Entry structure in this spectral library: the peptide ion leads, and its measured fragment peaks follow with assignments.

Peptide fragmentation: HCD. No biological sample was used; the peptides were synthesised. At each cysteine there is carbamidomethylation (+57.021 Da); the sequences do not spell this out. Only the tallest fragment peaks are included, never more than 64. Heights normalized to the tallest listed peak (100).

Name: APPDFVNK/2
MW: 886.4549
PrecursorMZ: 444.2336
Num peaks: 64
101.0703 6
110.0706 6
120.0802 3 immonium F
129.1015 7 y1-18
130.0857 3 y1-17
136.0755 3
141.0899 3
141.1023 54 a2
147.1119 5 y1
159.1127 13
169.0972 35 b2
171.0761 3
173.0914 2
185.0915 3
185.1637 4
187.1069 7
189.0851 2
209.0907 3
215.1386 4
217.0809 2
243.1326 2
244.1287 2 y2-17
249.0974 2
253.0889 2
261.1548 7 y2
265.8822 2
267.1083 2
287.1617 2
314.1833 2
315.1662 3
342.1856 13
360.1920 9 y6(2+)
360.6877 3
408.7157 74 y7(2+)
413.2310 4
413.7272 2
431.1810 3
434.7475 2
435.2428 3
437.9050 2
459.2225 4 PDFV internal
466.1808 2
476.2569 4
503.8834 2
507.2919 7 y4
544.2724 3
545.2863 2
551.2211 5
557.7738 2
560.2292 4
573.3158 32
614.3125 2
616.7717 7
622.3174 4 y5
683.3555 3
684.3446 4
701.3682 7 y6-18
702.3622 7
719.3726 100 y6
724.3134 2
789.4283 3
816.4214 4 y7
841.9937 2
845.0350 2
How sure: confident

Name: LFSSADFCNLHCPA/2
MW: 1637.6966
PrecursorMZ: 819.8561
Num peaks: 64
120.0810 25 immonium F
175.0715 4 SS internal
187.1079 33 y2
228.0980 7
233.1649 100 a2
235.1077 7 FS internal
261.1599 63 b2
298.0971 14 HC internal
304.1296 4
329.1268 3 y3-18
330.1816 5 b3-18
341.1826 4
347.1381 25 y3
348.1916 21 b3
359.1933 4
361.1357 11 SSAD internal
375.1660 5
393.1767 4 FSSA internal
399.2034 4
411.1802 4 LHC internal
417.2140 9 b4-18
470.2397 4
478.2662 6 a5
484.1977 32 y4
488.2505 7 b5-18
490.1933 4
506.2612 5 b5
508.2037 7
525.2245 9 CNLH internal
597.2851 8 y5
602.7476 5 y10(2+)
603.2741 6 b6-18
621.2884 10 b6
637.2583 3 y11-18(2+)
646.2634 5 y11(2+)
672.2851 5
680.7733 6 y12-18(2+)
685.2552 10
689.7786 17 y12(2+)
711.3245 16 y6
717.8000 4 b12-18(2+)
726.8066 5 b12(2+)
750.3494 3 b7-18
754.3078 4 y13-18(2+)
763.3138 12 y13(2+)
768.3521 4 b7
787.3196 4
792.3512 5
801.8456 4
810.8517 12 p-18(2+)
832.3235 9
871.3560 31 y7
947.3513 12
1018.4186 31 y8
1032.4197 8
1105.4170 6
1133.4514 38 y9
1192.4513 17
1204.4890 20 y10
1291.5216 20 y11
1360.5413 3 y12-18
1361.5432 4 y12-18+i
1378.5522 51 y12
1452.6094 7 b12
How sure: confident